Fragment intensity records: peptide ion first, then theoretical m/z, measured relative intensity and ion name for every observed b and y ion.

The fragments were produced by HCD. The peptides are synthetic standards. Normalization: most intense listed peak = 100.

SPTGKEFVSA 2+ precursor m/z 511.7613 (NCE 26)
[177.087, 100] y2
[185.092, 23] b2
[276.155, 4] y3
[286.140, 5] b3
[343.161, 1] b4
[374.187, 4] b7^2
[419.719, 5] y8^2
[423.224, 1] y4
[423.721, 15] b8^2
[467.237, 19] b9^2
[468.245, 47] y9^2
[471.256, 5] b5
[552.266, 1] y5
[600.299, 4] b6
[680.361, 2] y6
[737.383, 18] y7
[747.367, 23] b7
[838.430, 34] y8
[846.436, 71] b8
[933.468, 6] b9
[935.483, 1] y9

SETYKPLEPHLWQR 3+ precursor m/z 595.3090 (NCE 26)
[175.119, 4] y1
[217.082, 19] b2
[303.178, 2] y2
[318.130, 10] b3
[370.204, 9] y5^2
[410.216, 2] b7^2
[418.730, 100] y6^2
[481.193, 3] b4
[483.251, 2] y7^2
[489.257, 19] y3
[539.793, 1] y8^2
[588.320, 50] y9^2
[591.793, 17] b10^2
[602.341, 32] y4
[609.288, 2] b5
[648.335, 4] b11^2
[652.367, 18] y10^2
[733.899, 10] y11^2
[739.400, 7] y5
[784.423, 23] y12^2
[805.404, 1] b13^2
[819.425, 2] b7
[836.453, 18] y6
[948.467, 33] b8
[965.495, 2] y7
[1045.520, 3] b9
[1078.579, 1] y8
[1175.632, 8] y9

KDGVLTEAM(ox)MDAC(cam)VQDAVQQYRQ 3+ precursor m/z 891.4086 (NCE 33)
[147.076, 38] y1
[244.129, 19] b2
[301.151, 3] b3
[303.178, 54] y2
[361.683, 2] y5^2
[400.219, 18] b4
[407.719, 5] b8^2
[466.241, 52] y3
[481.237, 9] b9^2
[513.303, 26] b5
[546.757, 3] b10^2
[594.299, 58] y4
[604.270, 19] b11^2
[614.351, 17] b6
[639.789, 7] b12^2
[719.804, 6] b13^2
[722.358, 100] y5
[743.393, 19] b7
[814.430, 21] b8
[821.426, 46] y6
[833.368, 3] b15^2
[890.881, 3] b16^2
[892.464, 54] y7
[961.466, 16] b9
[1007.490, 52] y8
[1092.506, 6] b10
[1135.549, 51] y9
[1207.533, 8] b11
[1234.617, 13] y10
[1278.570, 13] b12
[1394.648, 4] y11
[1438.601, 4] b13
[1465.685, 2] y12

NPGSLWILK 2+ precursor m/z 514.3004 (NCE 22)
[147.113, 18] y1
[212.103, 15] b2
[260.197, 13] y2
[269.124, 2] b3
[356.156, 2] b4
[373.281, 10] y3
[380.242, 1] y6^2
[408.753, 1] y7^2
[457.279, 100] y8^2
[469.241, 1] b5
[559.360, 19] y4
[655.320, 1] b6
[672.444, 7] y5
[759.476, 9] y6
[768.404, 2] b7
[816.498, 22] y7
[881.488, 2] b8
[913.551, 2] y8

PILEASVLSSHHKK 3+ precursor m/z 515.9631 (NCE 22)
[147.113, 5] y1
[211.144, 28] b2
[275.208, 2] y2
[324.228, 5] b3
[362.198, 2] y6^2
[412.267, 3] y3
[418.741, 4] y7^2
[453.271, 2] b4
[468.275, 1] y8^2
[511.791, 3] y9^2
[524.308, 1] b5
[547.309, 8] y10^2
[549.326, 2] y4
[567.811, 1] b11^2
[611.340, 2] b6
[611.831, 14] y11^2
[636.358, 3] y5
[668.373, 100] y12^2
[700.388, 7] b13^2
[710.408, 3] b7
[723.390, 7] y6
[724.915, 14] y13^2
[836.474, 2] y7

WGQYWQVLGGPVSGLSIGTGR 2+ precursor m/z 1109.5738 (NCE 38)
[175.119, 37] y1
[244.108, 7] b2
[372.167, 44] b3
[390.210, 22] y4
[503.294, 8] y5
[590.326, 13] y6
[721.309, 8] b5
[760.431, 16] y8
[847.463, 16] y9
[849.368, 10] b6
[1043.584, 38] y11
[1100.606, 60] y12
[1157.627, 93] y13
[1270.711, 100] y14
[1369.780, 42] y15
[1497.838, 24] y16
[1683.918, 17] y17